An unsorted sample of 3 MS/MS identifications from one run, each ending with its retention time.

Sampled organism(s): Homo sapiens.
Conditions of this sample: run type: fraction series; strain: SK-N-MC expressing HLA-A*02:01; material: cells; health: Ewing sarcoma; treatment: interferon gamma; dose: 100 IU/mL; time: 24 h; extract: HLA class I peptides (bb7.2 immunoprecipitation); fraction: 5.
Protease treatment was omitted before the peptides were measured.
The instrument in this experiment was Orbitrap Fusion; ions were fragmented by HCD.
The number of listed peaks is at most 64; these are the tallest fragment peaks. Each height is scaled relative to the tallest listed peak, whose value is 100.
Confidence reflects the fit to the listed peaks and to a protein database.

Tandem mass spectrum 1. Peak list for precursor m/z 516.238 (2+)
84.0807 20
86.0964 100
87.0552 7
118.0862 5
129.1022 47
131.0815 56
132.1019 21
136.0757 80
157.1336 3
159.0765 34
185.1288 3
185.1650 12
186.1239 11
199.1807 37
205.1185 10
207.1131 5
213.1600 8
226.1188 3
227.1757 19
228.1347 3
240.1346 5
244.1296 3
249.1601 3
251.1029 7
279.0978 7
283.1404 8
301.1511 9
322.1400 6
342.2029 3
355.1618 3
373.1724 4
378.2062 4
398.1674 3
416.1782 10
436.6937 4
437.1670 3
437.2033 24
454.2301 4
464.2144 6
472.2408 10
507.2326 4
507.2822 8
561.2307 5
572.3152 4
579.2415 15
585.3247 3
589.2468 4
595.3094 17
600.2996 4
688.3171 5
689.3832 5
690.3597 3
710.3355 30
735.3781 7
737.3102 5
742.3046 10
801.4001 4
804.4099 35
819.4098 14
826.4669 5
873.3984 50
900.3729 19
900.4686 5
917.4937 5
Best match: SAYDGKDYI
Est. probability: 99%
Peak identities:
mz,ion
84.0807,immonium K-NH3
86.0964,immonium L/I
131.0815,a2
132.1019,y1
136.0757,immonium Y
159.0765,b2
186.1239,int. GK
244.1296,int. KD
251.1029,int. YD-CO
279.0978,int. YD
301.1511,int. DGK
322.1400,b3
416.1782,int. DGKD
437.1670,b4
437.2033,y7^2+
464.2144,int. YDGK
507.2326,precursor-H2O^2+
595.3094,y5
710.3355,y6
737.3102,b7
873.3984,y7
900.3729,b8
Probable second peptide in the scan: LLDEKVQSV, 2+, precursor 515.79. Ions: y1 118.0862, y2 205.1185, b2 227.1757, b3 342.2029, y6 689.3832, y7 804.4099, b7 826.4669, y8 917.4937
RT (min): 45.5

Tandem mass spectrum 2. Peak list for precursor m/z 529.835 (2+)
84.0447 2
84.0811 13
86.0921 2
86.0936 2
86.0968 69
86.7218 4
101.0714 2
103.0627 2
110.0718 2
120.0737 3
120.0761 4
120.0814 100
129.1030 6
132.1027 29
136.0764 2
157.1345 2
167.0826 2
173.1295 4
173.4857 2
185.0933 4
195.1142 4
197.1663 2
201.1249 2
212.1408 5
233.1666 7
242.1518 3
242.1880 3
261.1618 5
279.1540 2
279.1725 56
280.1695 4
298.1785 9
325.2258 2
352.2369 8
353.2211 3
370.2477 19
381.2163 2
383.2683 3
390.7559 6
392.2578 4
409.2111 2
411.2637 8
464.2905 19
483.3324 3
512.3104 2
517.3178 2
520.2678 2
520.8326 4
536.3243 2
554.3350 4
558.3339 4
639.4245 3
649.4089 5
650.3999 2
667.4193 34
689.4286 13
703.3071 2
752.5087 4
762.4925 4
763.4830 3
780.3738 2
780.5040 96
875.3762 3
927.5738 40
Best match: KLQPSIIFI
Est. probability: 99%
Peak identities:
mz,ion
84.0447,immonium Q-NH3
84.0811,immonium K-NH3
86.0968,immonium L/I
101.0714,immonium Q
120.0814,immonium F
132.1027,y1
167.0826,int. PS-H2O
173.1295,int. SI-CO
185.0933,int. PS
201.1249,int. SI
242.1518,int. LQ
242.1880,b2
261.1618,y2-H2O
279.1725,y2
280.1695,int. PSI-H2O
298.1785,int. PSI
352.2369,b3-H2O
353.2211,b3-NH3
370.2477,b3
390.7559,b7^2+
392.2578,y3
411.2637,int. PSII
464.2905,b8^2+
520.8326,precursor-H2O^2+
536.3243,b5-H2O
554.3350,b5
558.3339,int. PSIIF
639.4245,a6
649.4089,b6-H2O
667.4193,b6
689.4286,y6
752.5087,a7
762.4925,b7-H2O
763.4830,b7-NH3
780.5040,b7
927.5738,b8
RT (min): 85.5

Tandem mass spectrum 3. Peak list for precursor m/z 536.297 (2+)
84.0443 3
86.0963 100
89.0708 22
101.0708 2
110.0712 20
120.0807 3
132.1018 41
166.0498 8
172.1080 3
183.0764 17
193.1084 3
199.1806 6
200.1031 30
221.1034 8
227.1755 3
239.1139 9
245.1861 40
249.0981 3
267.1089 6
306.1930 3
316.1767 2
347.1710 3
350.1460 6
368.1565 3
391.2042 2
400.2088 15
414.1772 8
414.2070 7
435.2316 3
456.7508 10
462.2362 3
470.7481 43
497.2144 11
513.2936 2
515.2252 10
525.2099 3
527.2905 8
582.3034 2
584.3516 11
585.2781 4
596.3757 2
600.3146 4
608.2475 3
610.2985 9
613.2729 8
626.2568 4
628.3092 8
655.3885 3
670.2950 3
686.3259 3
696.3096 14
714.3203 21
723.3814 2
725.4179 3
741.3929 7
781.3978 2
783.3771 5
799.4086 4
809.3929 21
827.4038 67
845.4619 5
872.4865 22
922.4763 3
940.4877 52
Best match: AQFEHTILL
Est. probability: 99%
Peak identities:
mz,ion
84.0443,immonium E-H2O
86.0963,immonium L/I
101.0708,immonium Q
110.0712,immonium H
120.0807,immonium F
132.1018,y1
172.1080,a2
183.0764,b2-NH3
200.1031,b2
221.1034,int. HT-H2O
227.1755,y2-H2O
239.1139,int. HT
245.1861,y2
249.0981,int. EH-H2O
267.1089,int. EH
347.1710,b3
350.1460,int. EHT-H2O
368.1565,int. EHT
414.1772,int. FEH
414.2070,b7^2+
462.2362,b8-NH3^2+
470.7481,b8^2+
515.2252,int. FEHT
527.2905,precursor-H2O^2+
585.2781,a5
596.3757,y5
613.2729,b5
686.3259,a6
696.3096,b6-H2O
714.3203,b6
725.4179,y6
799.4086,a7
809.3929,b7-H2O
827.4038,b7
872.4865,y7
922.4763,b8-H2O
940.4877,b8
RT (min): 69.9